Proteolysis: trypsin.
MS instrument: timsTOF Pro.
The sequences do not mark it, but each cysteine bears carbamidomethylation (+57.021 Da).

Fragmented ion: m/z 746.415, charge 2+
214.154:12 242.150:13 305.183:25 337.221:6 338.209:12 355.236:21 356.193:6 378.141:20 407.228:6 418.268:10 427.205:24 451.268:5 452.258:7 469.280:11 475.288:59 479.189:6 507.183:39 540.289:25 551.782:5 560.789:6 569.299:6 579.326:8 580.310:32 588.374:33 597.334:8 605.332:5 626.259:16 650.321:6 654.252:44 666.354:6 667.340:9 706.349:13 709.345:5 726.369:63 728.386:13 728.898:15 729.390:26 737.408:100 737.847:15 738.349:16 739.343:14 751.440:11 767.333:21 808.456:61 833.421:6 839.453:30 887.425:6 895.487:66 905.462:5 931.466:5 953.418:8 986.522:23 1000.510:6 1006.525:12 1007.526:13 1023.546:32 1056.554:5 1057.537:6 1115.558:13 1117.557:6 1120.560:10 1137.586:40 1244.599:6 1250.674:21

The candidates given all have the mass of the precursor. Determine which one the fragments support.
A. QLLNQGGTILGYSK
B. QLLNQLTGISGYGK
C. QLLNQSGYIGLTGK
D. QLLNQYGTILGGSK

The peptide is QLLNQSGYIGLTGK (C). b and y ions that find a matching peak: 9 for A, 9 for B, 15 for C and 10 for D.

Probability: 0.99
Annotated peaks: 214.154 a2 | 242.150 b2 | 305.183 y3 | 337.221 b3-18 | 338.209 b3-17 | 355.236 b3 | 356.193 int. LNQ | 418.268 y4 | 451.268 b4-18 | 452.258 b4-17 | 469.280 b4 | 475.288 y5 | 560.789 y11-17^2 | 569.299 y11^2 | 579.326 b5-18 | 580.310 b5-17 | 588.374 y6 | 597.334 b5 | 666.354 b6-18 | 667.340 b6-17 | 737.408 p-18^2 | 751.440 y7 | 808.456 y8 | 887.425 b8-17 | 895.487 y9 | 1000.510 b9-17 | 1006.525 y10-17 | 1007.526 y10-17+i | 1023.546 y10 | 1056.554 b10-18 | 1057.537 b10-17 | 1120.560 y11-17 | 1137.586 y11 | 1250.674 y12